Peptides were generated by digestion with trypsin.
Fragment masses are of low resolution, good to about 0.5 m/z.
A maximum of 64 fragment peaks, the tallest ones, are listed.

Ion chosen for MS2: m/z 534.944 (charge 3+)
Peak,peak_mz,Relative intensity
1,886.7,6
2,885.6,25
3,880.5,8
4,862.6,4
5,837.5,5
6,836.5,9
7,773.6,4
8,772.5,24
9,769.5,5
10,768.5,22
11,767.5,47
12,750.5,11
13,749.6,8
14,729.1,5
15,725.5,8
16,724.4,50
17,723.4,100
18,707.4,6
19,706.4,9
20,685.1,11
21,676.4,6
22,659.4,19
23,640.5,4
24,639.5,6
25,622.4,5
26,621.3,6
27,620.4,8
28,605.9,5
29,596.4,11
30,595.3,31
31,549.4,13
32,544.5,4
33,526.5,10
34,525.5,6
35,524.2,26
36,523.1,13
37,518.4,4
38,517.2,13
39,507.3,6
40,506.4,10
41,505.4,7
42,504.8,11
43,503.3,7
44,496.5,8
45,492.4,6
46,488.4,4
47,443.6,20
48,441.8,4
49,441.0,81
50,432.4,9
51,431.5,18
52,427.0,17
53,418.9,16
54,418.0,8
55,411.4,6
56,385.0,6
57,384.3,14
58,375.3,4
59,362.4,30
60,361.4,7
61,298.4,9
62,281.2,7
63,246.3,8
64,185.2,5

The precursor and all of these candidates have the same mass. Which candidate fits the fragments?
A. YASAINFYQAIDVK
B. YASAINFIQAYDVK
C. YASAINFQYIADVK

Select B (YASAINFIQAYDVK).

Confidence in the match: 0.99
Annotated peaks:
y(2)	246.3
y(3)	361.4
y(4)	524.2
y(5)	595.3
y(5)(2+)	298.4
y(6)	723.4
y(6)(2+)	362.4
y(7)	836.5
y(7)(2+)	418.9
y(8)(2+)	492.4
y(9)(2+)	549.4
y(10)(2+)	605.9
y(12)(2+)	685.1
b(6)	620.4
b(7)	767.5
b(7)(2+)	384.3
b(8)	880.5
b(8)(2+)	441.0
b(9)(2+)	504.8
b(13)(2+)	729.1
y(6)-NH3	706.4
b(5)-H2O	488.4
y(5) isotope	596.4
y(6) isotope	724.4
b(7) isotope	768.5
y(7) isotope	837.5